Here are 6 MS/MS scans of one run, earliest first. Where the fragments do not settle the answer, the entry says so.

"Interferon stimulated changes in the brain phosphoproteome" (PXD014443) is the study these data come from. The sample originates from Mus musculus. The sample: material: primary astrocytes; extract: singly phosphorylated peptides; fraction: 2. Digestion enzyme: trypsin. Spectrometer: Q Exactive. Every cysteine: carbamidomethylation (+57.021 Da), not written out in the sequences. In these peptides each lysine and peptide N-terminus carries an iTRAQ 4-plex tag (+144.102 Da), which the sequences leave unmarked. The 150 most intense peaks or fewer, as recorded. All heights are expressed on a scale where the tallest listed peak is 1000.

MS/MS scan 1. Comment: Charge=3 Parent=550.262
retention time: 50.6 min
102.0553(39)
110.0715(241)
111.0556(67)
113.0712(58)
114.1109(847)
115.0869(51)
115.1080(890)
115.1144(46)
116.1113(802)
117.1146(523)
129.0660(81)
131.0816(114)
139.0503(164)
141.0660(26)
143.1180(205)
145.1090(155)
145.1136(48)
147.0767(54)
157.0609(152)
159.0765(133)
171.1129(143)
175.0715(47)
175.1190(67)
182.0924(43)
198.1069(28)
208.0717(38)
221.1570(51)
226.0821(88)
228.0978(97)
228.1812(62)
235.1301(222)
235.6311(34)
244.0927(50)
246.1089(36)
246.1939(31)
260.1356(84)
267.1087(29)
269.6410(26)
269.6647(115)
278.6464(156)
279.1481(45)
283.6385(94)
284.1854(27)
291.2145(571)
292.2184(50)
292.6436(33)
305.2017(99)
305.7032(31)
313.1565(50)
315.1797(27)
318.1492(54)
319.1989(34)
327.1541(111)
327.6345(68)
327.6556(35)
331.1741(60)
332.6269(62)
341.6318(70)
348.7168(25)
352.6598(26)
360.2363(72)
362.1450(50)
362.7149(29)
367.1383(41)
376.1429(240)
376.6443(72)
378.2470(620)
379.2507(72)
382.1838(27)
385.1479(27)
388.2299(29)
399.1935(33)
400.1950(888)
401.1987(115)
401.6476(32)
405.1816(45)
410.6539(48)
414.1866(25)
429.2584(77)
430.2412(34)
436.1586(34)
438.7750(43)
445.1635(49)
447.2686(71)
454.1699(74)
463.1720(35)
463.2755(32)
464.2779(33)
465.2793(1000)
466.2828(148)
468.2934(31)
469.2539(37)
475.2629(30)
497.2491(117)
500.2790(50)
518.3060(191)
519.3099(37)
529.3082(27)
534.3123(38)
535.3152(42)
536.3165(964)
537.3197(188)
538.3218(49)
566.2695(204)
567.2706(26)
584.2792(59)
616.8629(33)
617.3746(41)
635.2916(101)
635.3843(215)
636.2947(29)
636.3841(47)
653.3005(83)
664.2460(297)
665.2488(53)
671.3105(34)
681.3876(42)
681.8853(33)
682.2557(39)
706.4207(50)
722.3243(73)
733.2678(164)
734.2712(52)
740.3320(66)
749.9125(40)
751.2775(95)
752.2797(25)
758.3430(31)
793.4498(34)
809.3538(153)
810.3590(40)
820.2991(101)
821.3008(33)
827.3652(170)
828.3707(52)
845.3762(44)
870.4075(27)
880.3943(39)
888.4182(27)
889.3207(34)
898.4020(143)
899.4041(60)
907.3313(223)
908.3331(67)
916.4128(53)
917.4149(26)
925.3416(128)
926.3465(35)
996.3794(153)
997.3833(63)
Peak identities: reporter = 114.1109 | reporter = 115.1080 | reporter = 115.1144 | reporter = 116.1113 | reporter = 117.1146 | int SA-CO = 131.0816 | int SA-H2O = 141.0660 | int AV-CO = 143.1180 | intact tag = 145.1090 | int SS-CO = 147.0767 | int SS-H2O = 157.0609 | int SA = 159.0765 | int AV = 171.1129 | int SS = 175.0715 | int SSA-H2O = 228.0978 | int SSA = 246.1089 | b1 = 260.1356 | y1 = 291.2145 | y1 13C = 292.2184 | b2 = 331.1741 | y2-H2O = 360.2363 | y2 = 378.2470 | y2 13C = 379.2507 | b3-H3PO4 = 400.1950 | b3-H3PO4 13C = 401.1987 | y3-H2O = 447.2686 | y3 = 465.2793 | y3 13C = 466.2828 | b4-H3PO4 = 497.2491 | y4-H2O = 518.3060 | y4-H2O 13C = 519.3099 | y4 = 536.3165 | y4 13C = 537.3197 | y4 13C2 = 538.3218 | b5-H3PO4 = 584.2792 | y5-H2O = 617.3746 | y5 = 635.3843 | y5 13C = 636.3841 | b5-H2O = 664.2460 | b5-H2O 13C = 665.2488 | b6-H3PO4 = 671.3105 | b5 = 682.2557 | y6 = 706.4207 | b6-H2O = 751.2775 | b6-H2O 13C = 752.2797 | b7-H3PO4 = 758.3430 | y7 = 793.4498 | b8-H3PO4 = 845.3762 | b9-H3PO4 = 916.4128 | b9-H3PO4 13C = 917.4149 | b8-H2O = 925.3416 | b8-H2O 13C = 926.3465 | b9-H2O = 996.3794 | b9-H2O 13C = 997.3833
Candidate sequences:
  DAS[Phospho]PSSSSAVASSK (confidence 0.99)
Chemical formula: C58[13C]6H110N17[15N]2O29P; From protein: Periphilin-1 (Pphln1, Q8K2H1)

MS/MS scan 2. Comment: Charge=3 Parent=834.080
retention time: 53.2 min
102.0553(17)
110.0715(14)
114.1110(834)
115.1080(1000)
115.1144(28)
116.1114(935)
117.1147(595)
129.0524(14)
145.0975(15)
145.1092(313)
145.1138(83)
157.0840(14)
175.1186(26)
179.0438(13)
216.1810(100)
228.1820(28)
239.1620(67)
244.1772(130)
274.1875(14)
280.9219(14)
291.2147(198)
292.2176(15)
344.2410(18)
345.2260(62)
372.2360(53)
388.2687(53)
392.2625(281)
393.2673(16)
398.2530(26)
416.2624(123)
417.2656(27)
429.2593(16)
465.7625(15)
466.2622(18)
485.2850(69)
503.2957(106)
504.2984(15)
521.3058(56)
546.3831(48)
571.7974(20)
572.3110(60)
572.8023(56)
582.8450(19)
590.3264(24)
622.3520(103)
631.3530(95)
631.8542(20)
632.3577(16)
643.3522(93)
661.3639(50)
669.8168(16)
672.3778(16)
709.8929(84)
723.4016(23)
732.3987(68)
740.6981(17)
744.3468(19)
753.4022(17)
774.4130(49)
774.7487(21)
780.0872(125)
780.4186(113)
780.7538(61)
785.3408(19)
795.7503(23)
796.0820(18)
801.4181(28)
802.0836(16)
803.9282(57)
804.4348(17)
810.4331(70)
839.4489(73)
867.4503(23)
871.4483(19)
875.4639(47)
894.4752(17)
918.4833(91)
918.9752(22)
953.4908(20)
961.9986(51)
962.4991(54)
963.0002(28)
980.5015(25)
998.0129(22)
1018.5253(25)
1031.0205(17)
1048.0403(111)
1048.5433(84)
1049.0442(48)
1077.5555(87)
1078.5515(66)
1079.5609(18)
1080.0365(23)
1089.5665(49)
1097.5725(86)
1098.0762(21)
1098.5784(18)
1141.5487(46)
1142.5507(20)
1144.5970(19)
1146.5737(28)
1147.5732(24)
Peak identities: E immonium = 102.0553 | reporter = 114.1110 | reporter = 115.1080 | reporter = 115.1144 | reporter = 116.1114 | reporter = 117.1147 | intact tag = 145.1092 | a1 = 216.1810 | b1 = 244.1772 | y1-NH3 = 274.1875 | y1 = 291.2147 | y1 13C = 292.2176 | b2 = 345.2260 | a3 = 388.2687 | y2 = 392.2625 | y2 13C = 393.2673 | b3-H2O = 398.2530 | b3 = 416.2624 | b3 13C = 417.2656 | b4-H2O = 485.2850 | b4 = 503.2957 | b4 13C = 504.2984 | y3 = 521.3058 | b5-H2O = 572.3110 | b5 = 590.3264 | y4 = 622.3520 | b11-H3PO4++ = 631.3530 | b11-H3PO4++ 13C = 631.8542 | b11-H3PO4++ 13C2 = 632.3577 | b6-H2O = 643.3522 | b6 = 661.3639 | y5 = 723.4016 | b7 = 732.3987 | prec-H3PO4+++ = 801.4181 | y6 = 810.4331 | y14-H3PO4++ = 871.4483 | y8-CH4SO = 980.5015 | y9-CH4SO = 1077.5555 | y9-CH4SO 13C = 1078.5515 | y9-CH4SO 13C2 = 1079.5609 | y19-H3PO4++ = 1080.0365 | y9 = 1141.5487 | y9 13C = 1142.5507
Candidate sequences:
  VTASSAATSKS[Phospho]PSM[Oxidation]STTETK (confidence 0.65)
  VTASSAATS[Phospho]KSPSM[Oxidation]STTETK (confidence 0.15)
  VTASSAAT[Phospho]SKSPSM[Oxidation]STTETK (confidence 0.15)
From protein: Calpastatin (Cast, P51125)

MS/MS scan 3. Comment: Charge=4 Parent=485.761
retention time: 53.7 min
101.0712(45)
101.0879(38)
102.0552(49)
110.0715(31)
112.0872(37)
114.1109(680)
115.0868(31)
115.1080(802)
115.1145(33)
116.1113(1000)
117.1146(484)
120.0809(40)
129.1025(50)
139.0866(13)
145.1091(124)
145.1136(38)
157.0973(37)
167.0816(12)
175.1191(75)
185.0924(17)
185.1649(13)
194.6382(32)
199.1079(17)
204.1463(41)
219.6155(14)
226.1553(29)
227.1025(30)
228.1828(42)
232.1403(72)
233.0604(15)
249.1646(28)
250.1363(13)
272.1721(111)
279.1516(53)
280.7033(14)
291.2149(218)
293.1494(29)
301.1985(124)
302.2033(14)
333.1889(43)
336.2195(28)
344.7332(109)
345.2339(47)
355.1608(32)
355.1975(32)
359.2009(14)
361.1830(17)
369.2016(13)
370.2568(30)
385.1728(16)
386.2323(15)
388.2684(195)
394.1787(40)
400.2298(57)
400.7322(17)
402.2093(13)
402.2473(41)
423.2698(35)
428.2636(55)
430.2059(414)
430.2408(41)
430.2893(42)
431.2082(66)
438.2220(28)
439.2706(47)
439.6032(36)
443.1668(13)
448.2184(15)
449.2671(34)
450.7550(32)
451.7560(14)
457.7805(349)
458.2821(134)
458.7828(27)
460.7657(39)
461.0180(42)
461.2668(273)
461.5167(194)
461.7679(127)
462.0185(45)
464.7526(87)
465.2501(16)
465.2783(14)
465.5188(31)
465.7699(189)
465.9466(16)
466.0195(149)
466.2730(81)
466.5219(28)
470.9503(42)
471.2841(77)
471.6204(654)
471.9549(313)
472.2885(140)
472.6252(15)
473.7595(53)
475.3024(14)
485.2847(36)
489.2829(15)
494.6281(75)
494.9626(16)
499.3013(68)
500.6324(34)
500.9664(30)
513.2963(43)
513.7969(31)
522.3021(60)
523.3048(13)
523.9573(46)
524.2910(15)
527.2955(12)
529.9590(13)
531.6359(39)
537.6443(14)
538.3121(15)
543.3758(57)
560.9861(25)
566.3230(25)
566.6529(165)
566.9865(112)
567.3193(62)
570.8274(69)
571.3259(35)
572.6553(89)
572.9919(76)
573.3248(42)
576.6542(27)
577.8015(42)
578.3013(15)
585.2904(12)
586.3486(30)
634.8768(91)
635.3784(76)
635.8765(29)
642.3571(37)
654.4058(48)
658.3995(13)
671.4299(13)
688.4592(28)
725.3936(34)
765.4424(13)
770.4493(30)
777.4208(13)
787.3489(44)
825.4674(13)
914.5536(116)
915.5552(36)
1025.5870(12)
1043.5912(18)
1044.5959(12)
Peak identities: Q immonium = 101.0712 | E immonium = 102.0552 | R-NH3 immonium = 112.0872 | reporter = 114.1109 | reporter = 115.1080 | reporter = 115.1145 | reporter = 116.1113 | reporter = 117.1146 | intact tag = 145.1091 | int EP-CO = 199.1079 | a1 = 204.1463 | int EP = 227.1025 | b1 = 232.1403 | y3++ = 280.7033 | y1 = 291.2149 | a2 = 333.1889 | y4-NH3++ = 336.2195 | y4++ = 344.7332 | y4++ 13C = 345.2339 | int PEQ = 355.1608 | b2 = 361.1830 | int PK = 370.2568 | b5-H3PO4++ = 400.2298 | b5-H3PO4++ 13C = 400.7322 | int KE = 402.2473 | b3-H3PO4 = 430.2059 | y2-NH3 = 430.2893 | b3-H3PO4 13C = 431.2082 | y8+++ = 439.2706 | y8+++ 13C = 439.6032 | y6-NH3++ = 449.2671 | y6++ = 457.7805 | y6++ 13C = 458.2821 | y6++ 13C2 = 458.7828 | prec-H3PO4++++ = 461.2668 | prec-H3PO4++++ 13C = 461.5167 | prec-H3PO4++++ 13C2 = 461.7679 | prec-H3PO4++++ 13C3 = 462.0185 | b6-H3PO4++ = 464.7526 | b6-H3PO4++ 13C = 465.2501 | y9+++ = 471.6204 | y9+++ 13C = 471.9549 | y9+++ 13C2 = 472.2885 | y9+++ 13C3 = 472.6252 | int PKE = 499.3013 | y7-H2O++ = 513.2963 | y7-H2O++ 13C = 513.7969 | y7++ = 522.3021 | int EQLR = 527.2955 | y3-NH3 = 543.3758 | b8-H3PO4++ = 577.8015 | b8-H3PO4++ 13C = 578.3013 | y8++ = 658.3995 | y4-NH3 = 671.4299 | y4 = 688.4592 | int PKEPE = 725.3936 | y6 = 914.5536 | y6 13C = 915.5552 | y7-H2O = 1025.5870 | y7 = 1043.5912 | y7 13C = 1044.5959
Candidate sequences:
  SES[Phospho]PKEPEQLRK (confidence 0.99)
Chemical formula: C72[13C]9H139N21[15N]3O28P; From protein: Heterogeneous nuclear ribonucleoprotein A1 (Hnrnpa1, P49312)

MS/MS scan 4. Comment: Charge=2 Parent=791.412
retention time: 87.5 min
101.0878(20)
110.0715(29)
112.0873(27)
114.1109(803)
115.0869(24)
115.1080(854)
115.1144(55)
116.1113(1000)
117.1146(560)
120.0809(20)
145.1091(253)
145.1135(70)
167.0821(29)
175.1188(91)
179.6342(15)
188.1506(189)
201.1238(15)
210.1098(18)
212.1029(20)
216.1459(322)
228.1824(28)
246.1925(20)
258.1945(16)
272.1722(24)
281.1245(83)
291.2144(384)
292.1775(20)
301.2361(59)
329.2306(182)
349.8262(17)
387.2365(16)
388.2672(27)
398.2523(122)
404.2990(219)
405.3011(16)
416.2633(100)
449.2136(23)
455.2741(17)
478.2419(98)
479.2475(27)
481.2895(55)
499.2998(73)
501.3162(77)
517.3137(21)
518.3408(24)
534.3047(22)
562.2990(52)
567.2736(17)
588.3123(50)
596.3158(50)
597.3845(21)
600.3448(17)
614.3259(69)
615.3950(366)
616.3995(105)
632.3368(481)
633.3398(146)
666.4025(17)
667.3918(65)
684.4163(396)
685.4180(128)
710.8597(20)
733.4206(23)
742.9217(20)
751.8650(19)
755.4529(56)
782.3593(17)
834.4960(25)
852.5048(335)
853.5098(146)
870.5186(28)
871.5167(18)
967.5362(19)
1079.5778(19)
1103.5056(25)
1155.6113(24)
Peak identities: reporter = 114.1109 | reporter = 115.1080 | reporter = 115.1144 | reporter = 116.1113 | reporter = 117.1146 | intact tag = 145.1091 | a1 = 188.1506 | int LS = 201.1238 | int PN = 212.1029 | b1 = 216.1459 | y1 = 291.2144 | a2 = 301.2361 | b2 = 329.2306 | a3 = 388.2672 | b3-H2O = 398.2523 | y2 = 404.2990 | y2 13C = 405.3011 | b3 = 416.2633 | b4-H2O = 499.2998 | y3-NH3 = 501.3162 | b4 = 517.3137 | y3 = 518.3408 | y4-H2O = 597.3845 | b5-H2O = 614.3259 | y4 = 615.3950 | y4 13C = 616.3995 | b5 = 632.3368 | b5 13C = 633.3398 | y5-H3PO4 = 684.4163 | y5-H3PO4 13C = 685.4180 | y6-H3PO4 = 755.4529 | y7-H3PO4 = 852.5048 | y7-H3PO4 13C = 853.5098 | y8-H3PO4 = 967.5362 | y10-H3PO4 = 1155.6113
Candidate sequences:
  ALSTDPAS[Phospho]PNLK (confidence 0.99)
Chemical formula: C60[13C]6H113N16[15N]2O24P; From protein: Talin-1 (Tln1, P26039)

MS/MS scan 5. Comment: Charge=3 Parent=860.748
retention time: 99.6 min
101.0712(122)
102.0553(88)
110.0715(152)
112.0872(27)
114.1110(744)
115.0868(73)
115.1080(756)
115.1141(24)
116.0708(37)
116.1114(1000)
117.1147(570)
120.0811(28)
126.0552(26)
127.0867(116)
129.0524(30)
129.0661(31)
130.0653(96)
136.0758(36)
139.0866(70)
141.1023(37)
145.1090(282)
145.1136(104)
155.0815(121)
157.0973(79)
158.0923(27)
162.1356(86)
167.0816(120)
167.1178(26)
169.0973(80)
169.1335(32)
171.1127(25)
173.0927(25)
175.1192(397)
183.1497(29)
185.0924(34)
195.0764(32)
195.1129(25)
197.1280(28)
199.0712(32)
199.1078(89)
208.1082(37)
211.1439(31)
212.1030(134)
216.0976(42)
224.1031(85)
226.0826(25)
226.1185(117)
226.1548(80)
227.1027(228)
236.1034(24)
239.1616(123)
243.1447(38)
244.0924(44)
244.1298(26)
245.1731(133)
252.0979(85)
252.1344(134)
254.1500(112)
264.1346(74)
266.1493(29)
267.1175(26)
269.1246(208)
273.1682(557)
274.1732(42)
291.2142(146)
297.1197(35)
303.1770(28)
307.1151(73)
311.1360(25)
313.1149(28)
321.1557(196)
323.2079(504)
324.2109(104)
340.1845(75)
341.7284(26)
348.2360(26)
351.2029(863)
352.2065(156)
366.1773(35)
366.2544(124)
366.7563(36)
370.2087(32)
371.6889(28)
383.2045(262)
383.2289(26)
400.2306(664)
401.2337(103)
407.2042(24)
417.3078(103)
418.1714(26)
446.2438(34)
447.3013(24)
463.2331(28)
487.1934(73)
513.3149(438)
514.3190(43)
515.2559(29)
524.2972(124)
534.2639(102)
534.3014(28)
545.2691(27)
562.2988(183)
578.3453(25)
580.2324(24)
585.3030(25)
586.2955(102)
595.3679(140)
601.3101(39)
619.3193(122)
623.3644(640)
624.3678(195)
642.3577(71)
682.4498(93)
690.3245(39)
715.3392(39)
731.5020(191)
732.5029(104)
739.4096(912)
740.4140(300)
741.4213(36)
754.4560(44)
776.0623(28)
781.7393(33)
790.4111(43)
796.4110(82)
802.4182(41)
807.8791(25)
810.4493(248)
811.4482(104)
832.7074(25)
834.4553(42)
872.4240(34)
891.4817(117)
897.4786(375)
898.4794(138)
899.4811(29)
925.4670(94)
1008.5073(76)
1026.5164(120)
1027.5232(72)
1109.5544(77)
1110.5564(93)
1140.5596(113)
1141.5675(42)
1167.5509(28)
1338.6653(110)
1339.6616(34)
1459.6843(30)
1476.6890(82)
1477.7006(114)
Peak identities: Q immonium = 101.0712 | E immonium = 102.0553 | R-NH3 immonium = 112.0872 | reporter = 114.1110 | reporter = 115.1080 | reporter = 115.1141 | reporter = 116.1114 | reporter = 117.1147 | int PG-CO = 127.0867 | int AP-CO = 141.1023 | intact tag = 145.1090 | int PG = 155.0815 | int GV = 157.0973 | y1-NH3 = 158.0923 | int PS-H2O = 167.0816 | int PP-CO = 167.1178 | int AP = 169.0973 | int VP-CO = 169.1335 | int PT-CO = 171.1127 | y1 = 175.1192 | int LP-CO = 183.1497 | int PS = 185.0924 | int PP = 195.1129 | int VP = 197.1280 | int PT = 199.1078 | int LP = 211.1439 | int PN = 212.1030 | int TN = 216.0976 | int NE-H2O = 226.0826 | int PQ = 226.1185 | int PE = 227.1027 | int NE = 244.0924 | a1 = 245.1731 | int PPG = 252.1344 | int PGV = 254.1500 | int PNG = 269.1246 | b1 = 273.1682 | b1 13C = 274.1732 | y2 = 303.1770 | int PEL = 340.1845 | int PPGV = 351.2029 | int PPGV 13C = 352.2065 | int PNGP = 366.1773 | y6++ = 370.2087 | y3-NH3 = 383.2045 | y3 = 400.2306 | y3 13C = 401.2337 | y4 = 513.3149 | y4 13C = 514.3190 | b4 = 524.2972 | int PPGVPN = 562.2988 | a5 = 595.3679 | b5 = 623.3644 | b5 13C = 624.3678 | y5 = 642.3577 | y6 = 739.4096 | y6 13C = 740.4140 | y6 13C2 = 741.4213 | y7 = 810.4493 | y7 13C = 811.4482 | b7 = 834.4553 | b8 = 891.4817 | y8 = 897.4786 | y8 13C = 898.4794 | y8 13C2 = 899.4811 | y9-H2O = 1008.5073 | y9 = 1026.5164 | y9 13C = 1027.5232 | y10 = 1140.5596 | y10 13C = 1141.5675 | y12 = 1338.6653 | y12 13C = 1339.6616
Candidate sequences:
  QPPGVPNGPSS[Phospho]PTNESAPELPQR (confidence 0.85)
  QPPGVPNGPS[Phospho]SPTNESAPELPQR (confidence 0.10)
Chemical formula: C104[13C]3H171N31[15N]O40P; From protein: WAS/WASL-interacting protein family member 2 (Wipf2, Q6PEV3)

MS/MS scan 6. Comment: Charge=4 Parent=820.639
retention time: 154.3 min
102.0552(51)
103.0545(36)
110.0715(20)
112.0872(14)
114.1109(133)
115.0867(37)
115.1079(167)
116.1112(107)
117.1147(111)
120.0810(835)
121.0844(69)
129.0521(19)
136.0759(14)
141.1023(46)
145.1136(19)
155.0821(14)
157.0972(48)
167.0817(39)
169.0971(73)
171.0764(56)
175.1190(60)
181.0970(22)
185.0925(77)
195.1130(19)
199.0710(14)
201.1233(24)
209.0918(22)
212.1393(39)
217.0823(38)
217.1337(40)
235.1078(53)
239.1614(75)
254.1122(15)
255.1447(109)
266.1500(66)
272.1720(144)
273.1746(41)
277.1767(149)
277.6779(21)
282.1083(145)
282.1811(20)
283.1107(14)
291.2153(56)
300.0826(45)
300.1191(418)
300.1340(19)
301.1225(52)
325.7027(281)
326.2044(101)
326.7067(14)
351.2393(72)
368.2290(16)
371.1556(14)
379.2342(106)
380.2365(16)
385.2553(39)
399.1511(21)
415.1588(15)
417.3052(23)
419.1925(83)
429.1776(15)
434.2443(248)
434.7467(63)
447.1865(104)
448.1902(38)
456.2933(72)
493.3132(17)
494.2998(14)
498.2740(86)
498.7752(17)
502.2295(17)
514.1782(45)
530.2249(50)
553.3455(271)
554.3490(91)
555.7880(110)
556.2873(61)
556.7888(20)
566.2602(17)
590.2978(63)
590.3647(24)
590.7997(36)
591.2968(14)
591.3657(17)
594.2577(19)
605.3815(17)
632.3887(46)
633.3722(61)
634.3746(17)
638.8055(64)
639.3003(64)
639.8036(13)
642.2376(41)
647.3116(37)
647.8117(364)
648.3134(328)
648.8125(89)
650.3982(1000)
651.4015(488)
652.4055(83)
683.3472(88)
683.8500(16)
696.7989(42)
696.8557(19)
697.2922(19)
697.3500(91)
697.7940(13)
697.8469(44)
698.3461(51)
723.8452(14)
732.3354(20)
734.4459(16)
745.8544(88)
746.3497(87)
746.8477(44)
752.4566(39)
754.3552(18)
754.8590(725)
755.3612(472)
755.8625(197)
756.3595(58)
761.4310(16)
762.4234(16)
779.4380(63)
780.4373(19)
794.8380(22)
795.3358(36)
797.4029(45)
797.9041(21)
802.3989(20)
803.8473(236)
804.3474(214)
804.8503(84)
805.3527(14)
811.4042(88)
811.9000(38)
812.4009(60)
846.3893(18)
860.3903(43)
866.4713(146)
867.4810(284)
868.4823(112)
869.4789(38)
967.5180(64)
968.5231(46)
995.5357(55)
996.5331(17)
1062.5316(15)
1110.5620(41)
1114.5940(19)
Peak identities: E immonium = 102.0552 | R-NH3 immonium = 112.0872 | reporter = 114.1109 | reporter = 115.1079 | reporter = 116.1112 | reporter = 117.1147 | F immonium = 120.0810 | F immonium 13C = 121.0844 | int PA-CO = 141.1023 | int PS-CO = 157.0972 | int PS-H2O = 167.0817 | int PA = 169.0971 | y1 = 175.1190 | int PS = 185.0925 | int PP = 195.1130 | int SE-H2O = 199.0710 | int SE = 217.0823 | int SF = 235.1078 | y2-NH3 = 255.1447 | int PPA = 266.1500 | y2 = 272.1720 | y2 13C = 273.1746 | y5++ = 277.1767 | y5++ 13C = 277.6779 | int PSD-H2O = 282.1083 | int PAL = 282.1811 | int PSD-H2O 13C = 283.1107 | int PSD = 300.1191 | int PSD 13C = 301.1225 | y6++ = 325.7027 | y6++ 13C = 326.2044 | y6++ 13C2 = 326.7067 | y3-NH3 = 368.2290 | int PPAL = 379.2342 | int PPAL 13C = 380.2365 | y3 = 385.2553 | b1 = 417.3052 | b5++ = 434.2443 | b5++ 13C = 434.7467 | int FPSD = 447.1865 | int FPSD 13C = 448.1902 | y4 = 456.2933 | b6++ = 498.2740 | b6++ 13C = 498.7752 | y5 = 553.3455 | y5 13C = 554.3490 | b7++ = 555.7880 | b7++ 13C = 556.2873 | b7++ 13C2 = 556.7888 | b8-H3PO4++ = 590.2978 | b8-H3PO4++ 13C = 590.7997 | b8-H3PO4++ 13C2 = 591.2968 | b3 = 605.3815 | y6-NH3 = 633.3722 | y6-NH3 13C = 634.3746 | b9-H3PO4++ = 647.8117 | b9-H3PO4++ 13C = 648.3134 | b9-H3PO4++ 13C2 = 648.8125 | y6 = 650.3982 | y6 13C = 651.4015 | y6 13C2 = 652.4055 | b9++ = 696.7989 | b10-H3PO4++ = 697.3500 | b10-H3PO4++ 13C = 697.8469 | b10-H3PO4++ 13C2 = 698.3461 | b4-H2O = 734.4459 | b4 = 752.4566 | b11-H3PO4++ = 754.8590 | b11-H3PO4++ 13C = 755.3612 | b11-H3PO4++ 13C2 = 755.8625 | b11-H3PO4++ 13C3 = 756.3595 | y7-H2O = 761.4310 | y7 = 779.4380 | y7 13C = 780.4373 | b11-H2O++ = 794.8380 | b11-NH3++ = 795.3358 | b11++ = 803.8473 | b11++ 13C = 804.3474 | b11++ 13C2 = 804.8503 | b11++ 13C3 = 805.3527 | b12-H3PO4++ = 811.4042 | b12-H3PO4++ 13C = 811.9000 | b12-H3PO4++ 13C2 = 812.4009 | b12++ = 860.3903 | y8 = 866.4713 | b5 = 867.4810 | b5 13C = 868.4823 | b5 13C2 = 869.4789 | y9 = 967.5180 | y9 13C = 968.5231 | b6 = 995.5357 | b6 13C = 996.5331 | b7 = 1110.5620 | y10 = 1114.5940
Candidate sequences:
  KTSFDQDS[Phospho]DVDIFPSDFTSEPPALPR (confidence 0.99)
Chemical formula: C137[13C]6H216N33[15N]2O51P; From protein: DNA topoisomerase 2-beta (Top2b, Q64511)